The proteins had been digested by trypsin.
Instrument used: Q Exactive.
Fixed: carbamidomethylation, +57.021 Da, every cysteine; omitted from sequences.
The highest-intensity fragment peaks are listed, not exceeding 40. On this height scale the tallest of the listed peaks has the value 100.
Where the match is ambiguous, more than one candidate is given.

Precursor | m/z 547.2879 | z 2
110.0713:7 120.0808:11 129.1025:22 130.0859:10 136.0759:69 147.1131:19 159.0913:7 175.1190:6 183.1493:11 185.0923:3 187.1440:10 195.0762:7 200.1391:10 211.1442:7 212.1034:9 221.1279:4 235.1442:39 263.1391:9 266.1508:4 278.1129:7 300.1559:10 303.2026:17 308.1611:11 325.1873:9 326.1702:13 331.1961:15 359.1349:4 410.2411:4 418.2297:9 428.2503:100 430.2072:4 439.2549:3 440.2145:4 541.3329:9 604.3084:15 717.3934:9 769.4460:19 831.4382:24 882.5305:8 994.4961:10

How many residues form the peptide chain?
The peptide is 9 residues long.

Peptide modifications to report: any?
No modification to report.

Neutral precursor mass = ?
First m/z − 1.00728, then × 2: 1092.561 Da.

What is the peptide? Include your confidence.
  VYNIWDGVK, almost certain

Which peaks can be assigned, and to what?
129.1025 y1-H2O+, 130.0859 y1-NH3+, 136.0759 imm. Y, 147.1131 y1+, 159.0913 imm. W, 235.1442 a2+, 263.1391 b2+, 278.1129 int. YN, 303.2026 y3+, 359.1349 int. WDG, 418.2297 y4+, 604.3084 y5+, 717.3934 y6+, 831.4382 y7+, 994.4961 y8+
Further peaks fit a co-eluting peptide: NPLDLLPPSK (2+), giving 212.1034 b2+, 325.1873 b3+, 331.1961 y3+, 428.2503 y4+, 440.2145 b4+, 541.3329 y5+, 769.4460 y7+, 882.5305 y8+